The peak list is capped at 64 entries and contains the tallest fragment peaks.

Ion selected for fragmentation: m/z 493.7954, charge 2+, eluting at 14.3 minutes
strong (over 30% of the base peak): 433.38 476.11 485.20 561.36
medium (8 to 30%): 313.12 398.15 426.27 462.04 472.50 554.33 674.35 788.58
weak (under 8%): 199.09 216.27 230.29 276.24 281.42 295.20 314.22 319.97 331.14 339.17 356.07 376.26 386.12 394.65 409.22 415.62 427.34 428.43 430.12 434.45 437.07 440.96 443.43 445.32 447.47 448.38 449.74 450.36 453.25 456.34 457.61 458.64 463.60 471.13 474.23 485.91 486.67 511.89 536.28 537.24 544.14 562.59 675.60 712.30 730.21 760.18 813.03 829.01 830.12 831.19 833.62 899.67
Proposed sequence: [+229.1629]-VPVTDAR 0.50 or [+229.1629]-PVVTDAR 0.10 or none of these 0.40
Observed mass: 985.576 Da
Peaks accounted for for the first candidate: 462.04 y4; 561.36 y5; 426.27 b2; 398.15 a2; 485.20 p-H2O^2; 427.34 b2 iso1

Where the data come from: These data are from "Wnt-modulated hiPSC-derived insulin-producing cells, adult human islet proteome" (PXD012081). Species: Homo sapiens. Sample details: run type: fraction series; material: hiPSC-derived pancreatic endocrine cells and adult pancreatic islets (mixed in TMT pool); extract: basic pH reversed-phase peptide fraction. Protein digestion was performed with trypsin. Instrument: Orbitrap Fusion (fragmentation by CID). Low-resolution MS/MS; allow 0.5 m/z on fragment masses.